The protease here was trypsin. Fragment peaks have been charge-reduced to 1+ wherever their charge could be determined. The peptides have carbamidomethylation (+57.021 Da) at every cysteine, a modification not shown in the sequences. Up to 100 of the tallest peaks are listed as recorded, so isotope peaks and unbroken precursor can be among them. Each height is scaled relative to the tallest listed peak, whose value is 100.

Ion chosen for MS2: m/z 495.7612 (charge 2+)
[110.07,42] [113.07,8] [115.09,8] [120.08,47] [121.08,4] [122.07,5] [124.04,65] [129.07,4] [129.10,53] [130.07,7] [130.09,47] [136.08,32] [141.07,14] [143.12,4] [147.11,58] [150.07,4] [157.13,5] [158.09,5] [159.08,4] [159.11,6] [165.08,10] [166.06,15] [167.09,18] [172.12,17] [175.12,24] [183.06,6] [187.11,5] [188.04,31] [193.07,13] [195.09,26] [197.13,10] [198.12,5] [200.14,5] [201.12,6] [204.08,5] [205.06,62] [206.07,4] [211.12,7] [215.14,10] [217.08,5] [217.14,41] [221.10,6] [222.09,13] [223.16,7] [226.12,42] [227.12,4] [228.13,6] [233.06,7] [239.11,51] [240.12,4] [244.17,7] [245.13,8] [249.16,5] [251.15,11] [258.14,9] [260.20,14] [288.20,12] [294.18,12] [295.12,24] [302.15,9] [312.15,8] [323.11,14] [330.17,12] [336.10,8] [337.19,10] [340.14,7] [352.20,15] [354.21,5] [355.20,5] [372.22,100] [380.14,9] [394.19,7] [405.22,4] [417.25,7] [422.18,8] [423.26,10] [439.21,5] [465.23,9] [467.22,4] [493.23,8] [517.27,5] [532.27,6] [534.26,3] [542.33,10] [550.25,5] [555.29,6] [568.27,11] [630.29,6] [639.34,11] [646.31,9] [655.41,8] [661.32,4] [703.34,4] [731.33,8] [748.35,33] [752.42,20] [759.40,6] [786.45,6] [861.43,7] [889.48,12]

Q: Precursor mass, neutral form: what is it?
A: It comes to 989.508 Da, via (m/z − 1.00728) × 2.

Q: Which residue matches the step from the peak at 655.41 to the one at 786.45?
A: The gap equals 131.04 and corresponds to methionine (M), which has a residue mass of 131.04.

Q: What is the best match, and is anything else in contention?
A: GM[Oxidation]MLGIPQK
How sure: high, 95%
Other possibilities: nothing close

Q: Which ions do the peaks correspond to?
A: y_1-H2O at 129.10, y_1-NH3 at 130.09, b_2-CH4SO at 141.07, y_1 at 147.11, b_2 at 205.06, b_2 iso1 at 206.07, y_2-NH3 at 258.14, int MLG at 302.15, b_3 at 336.10, y_3-H2O at 354.21, y_3-NH3 at 355.20, y_3 at 372.22, y_5 at 542.33, b_6-CH4SO at 555.29, y_6 at 655.41, y_7 at 786.45